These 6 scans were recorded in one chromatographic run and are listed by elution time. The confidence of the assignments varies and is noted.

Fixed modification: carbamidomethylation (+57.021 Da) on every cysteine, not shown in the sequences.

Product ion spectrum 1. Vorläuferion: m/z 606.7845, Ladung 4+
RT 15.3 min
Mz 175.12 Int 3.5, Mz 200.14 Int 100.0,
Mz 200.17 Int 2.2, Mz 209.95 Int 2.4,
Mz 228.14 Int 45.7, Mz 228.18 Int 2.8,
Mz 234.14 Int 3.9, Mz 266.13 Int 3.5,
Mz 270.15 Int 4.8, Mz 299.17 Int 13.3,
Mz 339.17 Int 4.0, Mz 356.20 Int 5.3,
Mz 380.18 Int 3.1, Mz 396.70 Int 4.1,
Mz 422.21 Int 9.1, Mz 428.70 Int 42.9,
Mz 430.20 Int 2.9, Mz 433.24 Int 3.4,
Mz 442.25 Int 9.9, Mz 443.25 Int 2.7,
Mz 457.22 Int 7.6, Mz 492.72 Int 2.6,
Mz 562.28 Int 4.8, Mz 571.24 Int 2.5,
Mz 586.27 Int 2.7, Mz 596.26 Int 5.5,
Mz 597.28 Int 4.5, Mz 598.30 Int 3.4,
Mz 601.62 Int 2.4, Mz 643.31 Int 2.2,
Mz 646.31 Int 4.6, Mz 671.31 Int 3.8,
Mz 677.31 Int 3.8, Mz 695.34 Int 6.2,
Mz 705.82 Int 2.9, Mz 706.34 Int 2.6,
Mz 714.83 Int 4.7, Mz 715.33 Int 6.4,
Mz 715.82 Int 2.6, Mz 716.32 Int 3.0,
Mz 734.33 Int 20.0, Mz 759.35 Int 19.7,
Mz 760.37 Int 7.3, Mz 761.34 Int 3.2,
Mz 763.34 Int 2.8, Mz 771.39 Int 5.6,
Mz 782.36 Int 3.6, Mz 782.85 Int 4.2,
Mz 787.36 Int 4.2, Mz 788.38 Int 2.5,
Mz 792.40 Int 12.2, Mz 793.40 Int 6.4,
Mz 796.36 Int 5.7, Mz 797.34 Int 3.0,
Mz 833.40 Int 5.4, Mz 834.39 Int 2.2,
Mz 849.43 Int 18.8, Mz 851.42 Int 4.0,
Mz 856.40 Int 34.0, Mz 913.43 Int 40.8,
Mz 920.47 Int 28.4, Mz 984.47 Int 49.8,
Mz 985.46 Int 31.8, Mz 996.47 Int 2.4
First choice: not identified

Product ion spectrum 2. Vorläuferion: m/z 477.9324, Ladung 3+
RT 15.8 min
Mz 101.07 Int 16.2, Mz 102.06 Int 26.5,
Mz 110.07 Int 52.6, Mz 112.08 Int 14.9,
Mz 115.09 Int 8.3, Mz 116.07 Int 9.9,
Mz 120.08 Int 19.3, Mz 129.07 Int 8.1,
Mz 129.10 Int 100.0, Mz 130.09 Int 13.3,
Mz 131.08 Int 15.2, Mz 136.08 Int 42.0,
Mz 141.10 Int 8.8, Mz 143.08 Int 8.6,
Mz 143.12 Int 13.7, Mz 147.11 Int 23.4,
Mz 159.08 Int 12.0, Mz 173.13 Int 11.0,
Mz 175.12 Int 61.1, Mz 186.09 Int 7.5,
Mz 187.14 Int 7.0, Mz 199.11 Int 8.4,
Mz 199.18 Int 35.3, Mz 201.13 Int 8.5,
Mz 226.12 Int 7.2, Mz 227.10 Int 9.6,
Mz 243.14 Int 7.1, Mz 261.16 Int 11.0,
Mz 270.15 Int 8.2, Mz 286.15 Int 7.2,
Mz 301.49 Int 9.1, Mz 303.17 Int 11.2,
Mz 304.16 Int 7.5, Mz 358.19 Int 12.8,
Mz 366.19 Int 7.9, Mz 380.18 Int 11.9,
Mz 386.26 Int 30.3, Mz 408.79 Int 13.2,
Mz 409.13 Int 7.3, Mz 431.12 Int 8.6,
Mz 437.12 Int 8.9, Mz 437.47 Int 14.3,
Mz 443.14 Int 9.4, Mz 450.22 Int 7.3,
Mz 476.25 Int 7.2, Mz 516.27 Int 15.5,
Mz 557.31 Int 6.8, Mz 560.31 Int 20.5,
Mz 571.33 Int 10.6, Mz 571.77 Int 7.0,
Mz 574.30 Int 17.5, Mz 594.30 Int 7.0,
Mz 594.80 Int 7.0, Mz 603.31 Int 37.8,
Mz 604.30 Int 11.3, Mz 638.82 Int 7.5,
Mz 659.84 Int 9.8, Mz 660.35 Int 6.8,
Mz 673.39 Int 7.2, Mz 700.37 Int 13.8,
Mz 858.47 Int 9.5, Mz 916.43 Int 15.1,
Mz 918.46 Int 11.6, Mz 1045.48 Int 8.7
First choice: IISSIEQK[+14.0157]EENK 45%; IISSIE[+14.0157]QKEENK 15%; IISSIEQKE[+14.0157]ENK 15%; IISSIEQKEE[+14.0157]NK 15%
Explained peaks (best match):
129.10 y1-18
603.31 y10^2
199.18 a2
102.06 imm. E
147.11 y1
101.07 imm. Q
516.27 y8^2
131.08 y2^2
130.09 y1-17
918.46 y7
261.16 y2
659.84 y11^2
594.80 y10-17^2
594.30 y10-18^2

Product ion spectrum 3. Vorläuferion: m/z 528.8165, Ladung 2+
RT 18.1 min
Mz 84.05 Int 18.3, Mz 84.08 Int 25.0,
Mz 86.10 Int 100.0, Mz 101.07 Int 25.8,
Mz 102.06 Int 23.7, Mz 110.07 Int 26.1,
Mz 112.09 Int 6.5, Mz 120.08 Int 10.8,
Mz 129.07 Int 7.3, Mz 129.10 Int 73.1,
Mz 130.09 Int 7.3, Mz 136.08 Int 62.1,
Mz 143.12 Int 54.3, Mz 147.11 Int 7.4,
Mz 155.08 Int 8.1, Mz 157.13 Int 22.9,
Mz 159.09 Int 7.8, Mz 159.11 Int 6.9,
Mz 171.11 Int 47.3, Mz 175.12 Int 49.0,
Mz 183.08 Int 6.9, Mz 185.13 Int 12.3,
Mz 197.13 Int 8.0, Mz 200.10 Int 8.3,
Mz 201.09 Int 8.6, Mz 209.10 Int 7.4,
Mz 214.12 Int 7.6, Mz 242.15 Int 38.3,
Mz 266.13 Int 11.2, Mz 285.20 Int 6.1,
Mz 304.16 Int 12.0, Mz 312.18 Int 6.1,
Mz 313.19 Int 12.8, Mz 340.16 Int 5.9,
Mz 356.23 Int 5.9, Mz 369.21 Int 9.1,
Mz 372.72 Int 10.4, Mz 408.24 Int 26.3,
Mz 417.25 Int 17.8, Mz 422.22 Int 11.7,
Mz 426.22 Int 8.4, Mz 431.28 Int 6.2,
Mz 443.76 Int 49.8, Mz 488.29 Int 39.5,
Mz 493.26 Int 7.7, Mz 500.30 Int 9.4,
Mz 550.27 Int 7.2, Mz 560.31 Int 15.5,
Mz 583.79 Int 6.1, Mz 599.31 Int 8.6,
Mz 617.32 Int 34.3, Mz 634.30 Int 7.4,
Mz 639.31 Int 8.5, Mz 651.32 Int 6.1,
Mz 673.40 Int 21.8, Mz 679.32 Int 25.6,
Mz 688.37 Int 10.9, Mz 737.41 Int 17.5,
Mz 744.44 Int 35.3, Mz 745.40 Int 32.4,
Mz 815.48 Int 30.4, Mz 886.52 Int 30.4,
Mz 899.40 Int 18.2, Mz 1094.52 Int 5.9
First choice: GLAAALENK[+14.0157]R 90%
Molecular formula: C45H81N15O14
Explained intensity: 50%
Order not shown by the fragments: N8-K9
Explained peaks:
86.10 imm. L/I
143.12 a2
443.76 y8^2
175.12 y1
171.11 b2
242.15 b3
744.44 y6
886.52 y8
815.48 y7
408.24 y7^2
102.06 imm. E
157.13 internal-LA-28
673.40 y5
84.05 imm. E-18
560.31 y4
313.19 b4
185.13 internal-LA
372.72 y6^2
500.30 y9^2
214.12 internal-AAA
112.09 imm. R-17
431.28 y3

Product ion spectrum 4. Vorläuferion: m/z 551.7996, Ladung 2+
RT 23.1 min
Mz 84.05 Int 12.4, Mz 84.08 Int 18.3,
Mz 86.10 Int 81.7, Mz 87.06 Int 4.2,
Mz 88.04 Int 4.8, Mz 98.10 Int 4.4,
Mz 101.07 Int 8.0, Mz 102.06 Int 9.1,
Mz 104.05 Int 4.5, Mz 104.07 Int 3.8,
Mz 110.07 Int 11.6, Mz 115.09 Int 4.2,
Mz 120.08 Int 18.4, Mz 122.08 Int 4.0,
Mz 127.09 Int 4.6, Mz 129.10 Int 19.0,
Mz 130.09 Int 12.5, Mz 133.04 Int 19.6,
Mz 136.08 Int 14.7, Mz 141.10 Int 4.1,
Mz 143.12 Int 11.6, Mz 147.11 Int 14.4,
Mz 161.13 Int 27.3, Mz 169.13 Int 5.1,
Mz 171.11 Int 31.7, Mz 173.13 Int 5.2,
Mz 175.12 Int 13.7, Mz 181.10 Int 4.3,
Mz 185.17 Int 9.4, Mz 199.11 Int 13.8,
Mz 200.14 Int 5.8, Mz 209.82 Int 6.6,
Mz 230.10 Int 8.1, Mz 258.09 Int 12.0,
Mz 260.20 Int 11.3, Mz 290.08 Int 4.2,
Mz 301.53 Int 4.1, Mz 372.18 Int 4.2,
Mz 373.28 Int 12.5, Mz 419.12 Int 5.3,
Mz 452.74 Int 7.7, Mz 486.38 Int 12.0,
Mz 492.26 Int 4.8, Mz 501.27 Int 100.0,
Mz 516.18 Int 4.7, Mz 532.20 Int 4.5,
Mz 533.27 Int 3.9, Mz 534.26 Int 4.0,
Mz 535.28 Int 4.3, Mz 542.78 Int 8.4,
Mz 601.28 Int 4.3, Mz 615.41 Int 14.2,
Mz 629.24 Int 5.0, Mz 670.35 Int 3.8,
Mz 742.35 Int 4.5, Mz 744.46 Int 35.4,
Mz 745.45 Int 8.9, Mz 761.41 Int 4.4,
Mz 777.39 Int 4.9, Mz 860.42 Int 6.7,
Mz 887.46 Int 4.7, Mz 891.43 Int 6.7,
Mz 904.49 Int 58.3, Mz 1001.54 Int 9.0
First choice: no confident match

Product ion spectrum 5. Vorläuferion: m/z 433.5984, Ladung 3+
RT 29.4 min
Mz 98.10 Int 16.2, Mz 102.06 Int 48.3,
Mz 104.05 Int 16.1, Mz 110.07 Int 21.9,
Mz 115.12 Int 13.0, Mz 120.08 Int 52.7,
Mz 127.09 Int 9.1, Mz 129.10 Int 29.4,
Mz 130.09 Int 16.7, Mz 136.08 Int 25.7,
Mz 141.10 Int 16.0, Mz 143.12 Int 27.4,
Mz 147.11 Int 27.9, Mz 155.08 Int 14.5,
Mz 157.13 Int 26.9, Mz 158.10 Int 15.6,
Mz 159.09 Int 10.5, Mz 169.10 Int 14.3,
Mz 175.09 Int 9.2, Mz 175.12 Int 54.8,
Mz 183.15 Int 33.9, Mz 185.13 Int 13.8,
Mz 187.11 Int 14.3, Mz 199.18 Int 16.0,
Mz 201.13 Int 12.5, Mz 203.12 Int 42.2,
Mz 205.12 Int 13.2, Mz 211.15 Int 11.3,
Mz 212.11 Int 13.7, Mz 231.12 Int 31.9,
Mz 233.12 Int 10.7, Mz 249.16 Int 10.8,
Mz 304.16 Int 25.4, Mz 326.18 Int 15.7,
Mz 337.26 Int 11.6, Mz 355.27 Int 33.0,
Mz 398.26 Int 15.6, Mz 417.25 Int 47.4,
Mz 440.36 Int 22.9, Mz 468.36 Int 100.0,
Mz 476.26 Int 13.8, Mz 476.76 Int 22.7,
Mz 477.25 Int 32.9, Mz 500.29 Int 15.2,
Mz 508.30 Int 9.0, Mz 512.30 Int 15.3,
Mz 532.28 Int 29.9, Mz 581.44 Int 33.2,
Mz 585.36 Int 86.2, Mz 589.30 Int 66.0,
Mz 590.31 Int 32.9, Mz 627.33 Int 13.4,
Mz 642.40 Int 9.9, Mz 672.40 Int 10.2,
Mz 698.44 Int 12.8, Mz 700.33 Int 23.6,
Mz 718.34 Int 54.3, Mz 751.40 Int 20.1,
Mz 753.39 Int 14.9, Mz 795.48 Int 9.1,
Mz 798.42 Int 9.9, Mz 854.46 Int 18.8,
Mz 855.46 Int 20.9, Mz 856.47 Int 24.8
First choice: K[+14.0157]LVIIEGDLER 85%; anything else 15%
Molecular formula: C58H103N15O18
Explained intensity: 36%
Order not shown by the fragments: K1-V3
Explained peaks:
468.36 b4
589.30 y5
175.12 y1
718.34 y6
102.06 imm. E
417.25 y3
581.44 b5
355.27 b3
532.28 y4
304.16 y2
700.33 y6-18
440.36 a4
115.12 a1
337.26 b3-18

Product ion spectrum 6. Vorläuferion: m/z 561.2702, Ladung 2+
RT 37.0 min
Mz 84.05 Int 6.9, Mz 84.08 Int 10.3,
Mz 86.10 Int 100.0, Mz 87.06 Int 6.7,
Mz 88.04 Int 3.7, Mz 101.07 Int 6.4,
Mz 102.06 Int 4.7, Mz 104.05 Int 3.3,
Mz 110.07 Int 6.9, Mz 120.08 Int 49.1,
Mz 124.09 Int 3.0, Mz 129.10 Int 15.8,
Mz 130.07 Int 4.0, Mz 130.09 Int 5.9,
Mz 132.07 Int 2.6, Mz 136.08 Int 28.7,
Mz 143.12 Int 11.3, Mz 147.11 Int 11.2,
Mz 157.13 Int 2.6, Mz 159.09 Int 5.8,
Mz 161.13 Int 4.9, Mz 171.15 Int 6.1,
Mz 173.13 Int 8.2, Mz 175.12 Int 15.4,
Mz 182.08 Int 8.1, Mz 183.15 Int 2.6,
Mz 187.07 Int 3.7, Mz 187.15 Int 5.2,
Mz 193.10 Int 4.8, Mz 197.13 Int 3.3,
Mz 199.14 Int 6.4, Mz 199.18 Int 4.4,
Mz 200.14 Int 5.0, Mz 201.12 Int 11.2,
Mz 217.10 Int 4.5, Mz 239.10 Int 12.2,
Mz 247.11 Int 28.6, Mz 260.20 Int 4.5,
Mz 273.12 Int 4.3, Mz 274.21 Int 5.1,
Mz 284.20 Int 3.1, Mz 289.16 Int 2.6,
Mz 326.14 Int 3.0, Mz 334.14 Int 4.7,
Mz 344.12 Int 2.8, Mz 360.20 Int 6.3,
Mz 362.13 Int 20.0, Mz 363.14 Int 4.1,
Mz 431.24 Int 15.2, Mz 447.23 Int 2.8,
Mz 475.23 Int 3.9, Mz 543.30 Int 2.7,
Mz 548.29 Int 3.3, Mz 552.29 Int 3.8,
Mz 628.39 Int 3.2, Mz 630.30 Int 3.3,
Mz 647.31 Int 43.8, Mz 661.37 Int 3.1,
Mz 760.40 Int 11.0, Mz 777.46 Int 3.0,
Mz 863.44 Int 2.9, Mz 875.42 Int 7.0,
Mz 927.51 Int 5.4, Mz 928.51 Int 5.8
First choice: [+27.9949]-FADLSEAANR 85%; anything else 15%
Molecular formula: C47H72N14O18
Explained intensity: 60%
Order not shown by the fragments: F1-A2, S5-E6
Explained peaks:
86.10 imm. L/I
120.08 imm. F
647.31 y6
247.11 b2
362.13 b3
175.12 y1
431.24 y4
201.12 internal-LS
760.40 y7
173.13 internal-LS-28
875.42 y8
84.05 imm. E-18
87.06 imm. N
360.20 y3
334.14 a3
102.06 imm. E
475.23 b4
187.07 internal-AD
88.04 imm. D
630.30 y6-17
344.12 b3-18
447.23 a4
289.16 y2

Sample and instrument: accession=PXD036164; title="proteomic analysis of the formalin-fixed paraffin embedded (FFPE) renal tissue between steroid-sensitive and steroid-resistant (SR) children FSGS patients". The sample derives from Homo sapiens. Sample conditions: material: kidney biopsy, formalin-fixed paraffin-embedded; clinical group: focal segmental glomerulosclerosis (children). The peptides come from proteins digested with trypsin. How were the spectra acquired? On Q Exactive HF, using HCD.